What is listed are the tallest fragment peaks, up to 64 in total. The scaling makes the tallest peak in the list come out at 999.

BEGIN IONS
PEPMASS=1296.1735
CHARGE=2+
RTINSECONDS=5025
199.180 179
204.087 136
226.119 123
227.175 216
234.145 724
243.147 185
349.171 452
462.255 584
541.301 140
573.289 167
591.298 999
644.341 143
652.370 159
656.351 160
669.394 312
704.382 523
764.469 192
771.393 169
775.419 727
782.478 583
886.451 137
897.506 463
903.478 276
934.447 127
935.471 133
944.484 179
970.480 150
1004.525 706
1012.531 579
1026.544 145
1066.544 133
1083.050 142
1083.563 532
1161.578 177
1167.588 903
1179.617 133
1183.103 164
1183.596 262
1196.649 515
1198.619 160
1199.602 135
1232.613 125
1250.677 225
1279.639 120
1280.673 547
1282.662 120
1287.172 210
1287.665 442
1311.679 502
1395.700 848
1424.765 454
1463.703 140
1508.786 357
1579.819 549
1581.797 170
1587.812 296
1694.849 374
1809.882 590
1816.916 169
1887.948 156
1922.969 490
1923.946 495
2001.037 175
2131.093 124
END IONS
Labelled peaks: 234.145 is y2 +SK; 349.171 is y3 +D; 462.255 is y4 +I; 591.298 is y5 +E; 704.382 is y6 +I; 775.419 is y7 +A; 903.478 is y8 +Q; 1004.525 is y9 +T; 1167.588 is y10 +Y; 1280.673 is y11 +I; 1395.700 is y12 +D; 1508.786 is y13 +I; 1579.819 is y14 +A; 1694.849 is y15 +D; 1809.882 is y16 +D; 1922.969 is y17 +L; 1083.050 is y19++ +NK; 1183.103 is y21++ +AE; 227.175 is b2 +LL; 541.301 is b5 +AEN; 669.394 is b6 +K; 782.478 is b7 +L; 897.506 is b8 +D; 1012.531 is b9 +D; 1083.563 is b10 +A; 1196.649 is b11 +I; 1311.679 is b12 +D; 1424.765 is b13 +I; 1587.812 is b14 +Y; 1816.916 is b16 +TQ; 944.484 is b17++ +A; 2001.037 is b18 +I; 1179.617 is b21++ +EID; 573.289 is y5-H2O; 886.451 is y8-NH3; 652.370 is b6-NH3; 764.469 is b7-H2O; 1066.544 is b10-NH3; 199.180 is a2; 1287.172 is precursor-H2O++; 1287.665 is precursor-NH3++; 243.147 is internal NK; 1183.596 is y21++ isotope
Peptide call: LLAENKLDDAIDIYTQAIEIDSK [99%]
PTMs: none
Formula: C114H187N27O41
Calculated monoisotopic mass: 2590.3378 Da
Explained intensity: 83%
Backbone bonds with an ion: 19 of 22
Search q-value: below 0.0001
Order taken from the database: A3-E4, S22-K23

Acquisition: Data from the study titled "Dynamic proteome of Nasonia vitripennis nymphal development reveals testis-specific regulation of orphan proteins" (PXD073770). Sample organism: Nasonia vitripennis. Peptides were generated by digestion with trypsin. Tandem mass spectra were obtained on Q Exactive HF.